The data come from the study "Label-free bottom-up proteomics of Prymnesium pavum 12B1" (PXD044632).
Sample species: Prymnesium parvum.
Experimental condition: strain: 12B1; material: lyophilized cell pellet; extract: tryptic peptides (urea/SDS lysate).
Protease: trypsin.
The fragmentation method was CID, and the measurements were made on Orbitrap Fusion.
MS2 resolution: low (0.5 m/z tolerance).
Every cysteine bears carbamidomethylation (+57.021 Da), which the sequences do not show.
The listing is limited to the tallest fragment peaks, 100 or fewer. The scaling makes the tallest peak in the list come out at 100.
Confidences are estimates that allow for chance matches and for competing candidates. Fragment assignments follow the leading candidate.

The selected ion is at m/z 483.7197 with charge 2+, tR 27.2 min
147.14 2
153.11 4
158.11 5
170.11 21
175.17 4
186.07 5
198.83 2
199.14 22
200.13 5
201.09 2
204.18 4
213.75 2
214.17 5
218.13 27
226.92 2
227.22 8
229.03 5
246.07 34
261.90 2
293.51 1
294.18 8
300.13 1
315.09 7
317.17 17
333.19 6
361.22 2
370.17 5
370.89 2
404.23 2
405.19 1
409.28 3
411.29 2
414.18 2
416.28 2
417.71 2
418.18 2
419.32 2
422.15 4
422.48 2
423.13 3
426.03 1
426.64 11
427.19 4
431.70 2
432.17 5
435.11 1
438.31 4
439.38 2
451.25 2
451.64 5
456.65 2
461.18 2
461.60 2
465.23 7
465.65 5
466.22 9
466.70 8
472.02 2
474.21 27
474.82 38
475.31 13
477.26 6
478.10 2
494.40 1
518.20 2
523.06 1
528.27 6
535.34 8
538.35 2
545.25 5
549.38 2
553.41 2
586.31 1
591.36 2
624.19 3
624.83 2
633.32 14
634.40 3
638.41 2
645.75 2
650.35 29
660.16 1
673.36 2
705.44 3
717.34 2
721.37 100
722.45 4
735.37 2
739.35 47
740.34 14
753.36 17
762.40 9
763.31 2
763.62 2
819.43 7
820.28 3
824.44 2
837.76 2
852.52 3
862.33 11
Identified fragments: y2 = 294.18; y3 = 422.15; y4 = 535.34; y5 = 650.35; y6 = 721.37; y6^2+ = 361.22; y7 = 852.52; y7^2+ = 426.64; b2 = 246.07; b3 = 317.17; b4 = 432.17; b5 = 545.25; y5-NH3 = 633.32; b2-NH3 = 229.03; b5-NH3 = 528.27; a2 = 218.13; p-H2O^2+ = 474.82; y5-NH3 isotope = 634.40; y6 isotope = 722.45
First choice: NMADLQM[Oxidation]K
Match confidence: 99%
Mods: oxidation on M7
Chemical formula: C38H67N11O14S2
Monoisotopic mass: 965.4310 Da
Mass error: -6.4 ppm
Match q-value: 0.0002
Taxon: Prymnesium parvum